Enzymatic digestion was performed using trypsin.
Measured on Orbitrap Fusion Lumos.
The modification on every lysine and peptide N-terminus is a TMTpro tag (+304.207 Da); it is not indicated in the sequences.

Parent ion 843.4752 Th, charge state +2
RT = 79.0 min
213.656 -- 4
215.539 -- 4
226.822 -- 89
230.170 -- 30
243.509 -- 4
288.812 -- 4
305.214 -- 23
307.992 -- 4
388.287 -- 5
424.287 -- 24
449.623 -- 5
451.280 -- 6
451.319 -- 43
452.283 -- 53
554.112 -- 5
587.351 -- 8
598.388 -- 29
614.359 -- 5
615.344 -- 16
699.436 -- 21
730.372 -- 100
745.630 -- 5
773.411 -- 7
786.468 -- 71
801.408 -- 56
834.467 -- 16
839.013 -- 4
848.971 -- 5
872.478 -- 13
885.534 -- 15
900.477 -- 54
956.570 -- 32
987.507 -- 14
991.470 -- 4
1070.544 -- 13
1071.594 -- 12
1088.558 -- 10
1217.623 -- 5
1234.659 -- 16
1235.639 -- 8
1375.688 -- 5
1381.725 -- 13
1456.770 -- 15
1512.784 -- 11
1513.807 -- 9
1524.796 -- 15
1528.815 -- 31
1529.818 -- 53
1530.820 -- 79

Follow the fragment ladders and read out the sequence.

Precursor neutral mass is 1684.936 Da (m/z 843.4752, charge state 2+).

y ions in order from the C-terminus, measured from water plus a proton (19.018):
y1 451.319: +432.301 = K(+304.21)
y2 598.388: +147.069 = F
y3 699.436: +101.048 = T
y4 786.468: +87.032 = S
y5 885.534: +99.066 = V
y6 956.570: +71.036 = A
y7 1071.594: +115.024 = D
y8 1234.659: +163.065 = Y
Delta mass, final y ion to intact peptide (MH+): 451.28 = F with the terminal +304.21

b series from the N-terminal end, starting value H+ (1.007):
b1 452.283: +451.276 = F with the terminal +304.21
b2 615.344: +163.061 = Y
b3 730.372: +115.028 = D
b4 801.408: +71.036 = A
b5 900.477: +99.069 = V
b6 987.507: +87.030 = S
b7 1088.558: +101.051 = T
Last b -> MH+ - H2O (whole peptide): 579.37 = a gap that could be F + K(+304.21)

matched_peptide = FYDAVSTFK; calculated_mass = 1684.932 Da.

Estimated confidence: 99%
Ion assignments: [(305.21, "tag ion"), (424.29, "a_1"), (451.32, "y_1"), (452.28, "b_1"), (587.35, "a_2"), (598.39, "y_2"), (615.34, "b_2"), (699.44, "y_3"), (730.37, "b_3"), (773.41, "a_4"), (786.47, "y_4"), (801.41, "b_4"), (834.47, "prec-H2O++"), (872.48, "a_5"), (885.53, "y_5"), (900.48, "b_5"), (956.57, "y_6"), (987.51, "b_6"), (1070.54, "b_7-H2O"), (1071.59, "y_7"), (1088.56, "b_7"), (1217.62, "b_8-H2O"), (1234.66, "y_8")]